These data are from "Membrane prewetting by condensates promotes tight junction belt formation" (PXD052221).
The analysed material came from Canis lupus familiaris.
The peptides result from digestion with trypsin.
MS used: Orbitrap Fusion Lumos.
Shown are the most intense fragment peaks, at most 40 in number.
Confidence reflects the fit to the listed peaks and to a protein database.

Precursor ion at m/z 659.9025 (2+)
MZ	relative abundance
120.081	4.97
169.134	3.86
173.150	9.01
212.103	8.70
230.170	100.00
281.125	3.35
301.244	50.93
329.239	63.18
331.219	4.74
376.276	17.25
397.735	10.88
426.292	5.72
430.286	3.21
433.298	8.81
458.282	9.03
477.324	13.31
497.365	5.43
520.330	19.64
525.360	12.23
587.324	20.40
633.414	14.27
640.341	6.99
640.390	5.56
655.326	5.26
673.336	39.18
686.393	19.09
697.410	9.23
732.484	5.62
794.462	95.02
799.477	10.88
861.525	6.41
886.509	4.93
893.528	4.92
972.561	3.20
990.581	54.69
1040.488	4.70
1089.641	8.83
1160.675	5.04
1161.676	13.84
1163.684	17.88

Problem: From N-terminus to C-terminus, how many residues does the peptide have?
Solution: It has 8 residues.

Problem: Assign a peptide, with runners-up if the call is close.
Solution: (+229.16)-VEEVISGK(+229.16)
Assignment confidence: high
Alternatives: none

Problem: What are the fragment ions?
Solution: 230.170 is cleaved tag, 329.239 is b1, 301.244 is a1, 587.324 is b3, 520.330 is y3, 686.393 is b4, 376.276 is y1, 633.414 is y4, 799.477 is b5, 458.282 is b2, 433.298 is y2, 861.525 is y6, 732.484 is y5, 886.509 is b6, 430.286 is a2, 972.561 is y7-H2O

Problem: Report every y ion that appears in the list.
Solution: y1, y2, y3, y4, y5 and y6.

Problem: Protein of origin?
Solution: Fatty acyl-CoA reductase (A0A8C0PYE9), residues 176 to 183 (shared; other genes: 4).

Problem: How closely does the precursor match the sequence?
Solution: The calculated m/z is 659.9028, so the error is -0.4 ppm.

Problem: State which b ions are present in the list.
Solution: b1, b2, b3, b4, b5 and b6.